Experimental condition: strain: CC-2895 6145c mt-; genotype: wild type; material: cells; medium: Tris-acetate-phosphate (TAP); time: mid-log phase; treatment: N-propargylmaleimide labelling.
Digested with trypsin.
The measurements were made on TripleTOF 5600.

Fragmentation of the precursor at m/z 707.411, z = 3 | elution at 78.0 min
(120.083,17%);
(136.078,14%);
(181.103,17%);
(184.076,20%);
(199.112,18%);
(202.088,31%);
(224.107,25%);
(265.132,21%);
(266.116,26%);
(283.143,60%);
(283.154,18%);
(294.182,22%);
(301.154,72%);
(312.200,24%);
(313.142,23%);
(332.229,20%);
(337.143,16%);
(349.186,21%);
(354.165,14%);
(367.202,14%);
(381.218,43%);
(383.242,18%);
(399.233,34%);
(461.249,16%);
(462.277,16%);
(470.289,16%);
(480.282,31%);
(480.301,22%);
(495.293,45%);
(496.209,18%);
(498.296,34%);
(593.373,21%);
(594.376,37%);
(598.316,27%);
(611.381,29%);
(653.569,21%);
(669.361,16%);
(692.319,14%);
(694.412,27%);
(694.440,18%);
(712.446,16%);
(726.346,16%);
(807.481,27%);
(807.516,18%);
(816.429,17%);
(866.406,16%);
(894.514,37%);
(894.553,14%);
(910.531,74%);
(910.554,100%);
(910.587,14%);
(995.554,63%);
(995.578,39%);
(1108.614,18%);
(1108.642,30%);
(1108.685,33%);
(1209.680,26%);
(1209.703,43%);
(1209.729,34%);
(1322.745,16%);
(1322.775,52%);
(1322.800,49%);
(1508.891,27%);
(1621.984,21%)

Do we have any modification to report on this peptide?
None.

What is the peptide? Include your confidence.
NSVPTLSVLTITSNVVYGKK (confidence 99%)

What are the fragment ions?
136.078 = Imm-Y | 184.076 = b2-H2O+ | 283.143 = b3-H2O+ | 301.154 = b3+ | 332.229 = y3+ | 495.293 = y4+ | 498.296 = internal PTLSV | 611.381 = internal PTLSVL | 807.481 = y7+ | 894.514 = y8+ | 910.531 = y17++ | 995.554 = y9+ | 1108.614 = b11-NH3+ | 1108.642 = y10+ | 1209.680 = y11+ | 1322.775 = y12+ | 1508.891 = y14+ | 1621.984 = y15+

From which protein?
Formate acetyltransferase (PFL, P37836), residues 36 to 55; number of other genes with the same peptide: 1.

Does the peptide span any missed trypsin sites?
Total missed: 1 (after K19).